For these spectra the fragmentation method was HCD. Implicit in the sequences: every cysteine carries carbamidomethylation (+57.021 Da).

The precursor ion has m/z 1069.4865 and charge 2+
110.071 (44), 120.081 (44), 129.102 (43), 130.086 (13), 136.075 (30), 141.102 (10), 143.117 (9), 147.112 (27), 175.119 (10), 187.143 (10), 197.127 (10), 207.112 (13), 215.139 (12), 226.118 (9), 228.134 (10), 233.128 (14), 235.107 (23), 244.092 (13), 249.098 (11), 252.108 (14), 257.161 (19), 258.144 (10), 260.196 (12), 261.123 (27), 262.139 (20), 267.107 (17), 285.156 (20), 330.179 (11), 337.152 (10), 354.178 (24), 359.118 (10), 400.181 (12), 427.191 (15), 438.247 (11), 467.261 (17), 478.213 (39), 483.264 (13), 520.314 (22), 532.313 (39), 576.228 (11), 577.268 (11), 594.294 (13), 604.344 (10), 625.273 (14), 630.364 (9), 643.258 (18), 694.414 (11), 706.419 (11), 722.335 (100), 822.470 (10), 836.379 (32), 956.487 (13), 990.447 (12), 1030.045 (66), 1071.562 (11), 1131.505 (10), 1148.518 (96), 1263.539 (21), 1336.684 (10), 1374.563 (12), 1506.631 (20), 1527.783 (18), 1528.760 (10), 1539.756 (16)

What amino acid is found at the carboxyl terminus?
That is lysine (K).

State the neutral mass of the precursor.
The expression (m/z − 1.00728) × 2 evaluates to 2136.958 Da.

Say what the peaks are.
  147.112 y1 +K
  262.139 y2 +D
  478.213 y4 +SE
  625.273 y5 +F
  722.335 y6 +P
  836.379 y7 +N
  1148.518 y10 +PSQ
  1263.539 y11 +D
  1506.631 y13 +DQ
  235.107 b2 +FS
  990.447 b10
  129.102 y1-18
  130.086 y1-17
  1131.505 y10-17
  1374.563 y12-17
  330.179 b3-18
  207.112 a2
  228.134 IGG internal
  258.144 SIG internal
  285.156 IGGG internal
  359.118 DQD internal
  427.191 PSQN internal
  576.228 PFSED internal
  120.081 F immonium

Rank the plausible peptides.
#1 FSIGGGIDQDPSQNPFSEDK (firm)

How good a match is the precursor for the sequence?
By calculation the m/z is 1069.4873, which means an error of -0.7 ppm.